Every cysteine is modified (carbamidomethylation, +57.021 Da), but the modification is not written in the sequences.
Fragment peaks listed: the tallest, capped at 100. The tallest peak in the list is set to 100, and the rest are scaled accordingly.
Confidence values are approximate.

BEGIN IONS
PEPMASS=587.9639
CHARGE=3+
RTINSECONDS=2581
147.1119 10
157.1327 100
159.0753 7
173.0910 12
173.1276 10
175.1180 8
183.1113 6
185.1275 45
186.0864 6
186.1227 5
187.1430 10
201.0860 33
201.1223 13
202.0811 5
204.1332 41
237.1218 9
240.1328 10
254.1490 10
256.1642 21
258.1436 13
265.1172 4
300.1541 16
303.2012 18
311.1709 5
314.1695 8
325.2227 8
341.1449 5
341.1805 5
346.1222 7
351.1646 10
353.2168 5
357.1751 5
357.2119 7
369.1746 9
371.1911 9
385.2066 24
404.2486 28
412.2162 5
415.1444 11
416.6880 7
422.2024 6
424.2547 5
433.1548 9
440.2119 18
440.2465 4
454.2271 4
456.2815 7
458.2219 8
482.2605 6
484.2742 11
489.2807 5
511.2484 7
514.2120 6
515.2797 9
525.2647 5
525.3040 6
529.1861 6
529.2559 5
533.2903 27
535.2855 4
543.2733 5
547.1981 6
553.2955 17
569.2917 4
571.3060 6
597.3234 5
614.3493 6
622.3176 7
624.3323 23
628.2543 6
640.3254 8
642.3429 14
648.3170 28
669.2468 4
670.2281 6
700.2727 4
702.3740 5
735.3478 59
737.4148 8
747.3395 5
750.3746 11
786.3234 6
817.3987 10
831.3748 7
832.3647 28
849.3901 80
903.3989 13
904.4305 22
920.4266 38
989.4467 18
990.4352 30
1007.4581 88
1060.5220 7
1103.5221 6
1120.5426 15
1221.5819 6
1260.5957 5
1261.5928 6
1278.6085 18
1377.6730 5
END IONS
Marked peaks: y1 147.1119, a2 157.1327, internal-GT 159.0753, internal-AQ(deam)-CO 173.0910, internal-IS-CO 173.1276, internal-IS-H2O 183.1113, b2 185.1275, internal-AN 186.0864, y2-H2O 186.1227, internal-AQ(deam) 201.0860, internal-IS 201.1223, internal-NS 202.0811, y2 204.1332, b3 256.1642, y5-H2O++ 258.1436, internal-AQ(deam)V 300.1541, y3 303.2012, internal-IAQ(deam) 314.1695, internal-DET 346.1222, internal-AQ(deam)VG 357.1751, a4 357.2119, b4 385.2066, y4 404.2486, y8-NH3++ 416.6880, internal-SDET 433.1548, a5 456.2815, b5 484.2742, y5-H2O 515.2797, y5 533.2903, a7 614.3493, b7-H2O 624.3323, b7 642.3429, y6 648.3170, y7 735.3478, b8-H2O 737.4148, y8-H2O 831.3748, y8-NH3 832.3647, y8 849.3901, y9-NH3 903.3989, y9 920.4266, y10-H2O 989.4467, y10-NH3 990.4352, y10 1007.4581, y11-NH3 1103.5221, y11 1120.5426, y12 1221.5819, y13-H2O 1260.5957, y13-NH3 1261.5928, y13 1278.6085, y14 1377.6730
Sequences that fit: {"AIAQ(deam)VGTISANSDETVGK": "99%"}
Modified residues: deamidation on Q4
Formula: C73H124N20O30
Calculated mass: 1760.8792 Da
Matched intensity: 74%
Bonds covered: 16 of 17
Observed mass: 1760.870 Da
Stretches of unproven order: A1-I2

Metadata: Enzymatic digestion was performed using trypsin. How were the spectra acquired? On Orbitrap Fusion Lumos, using HCD.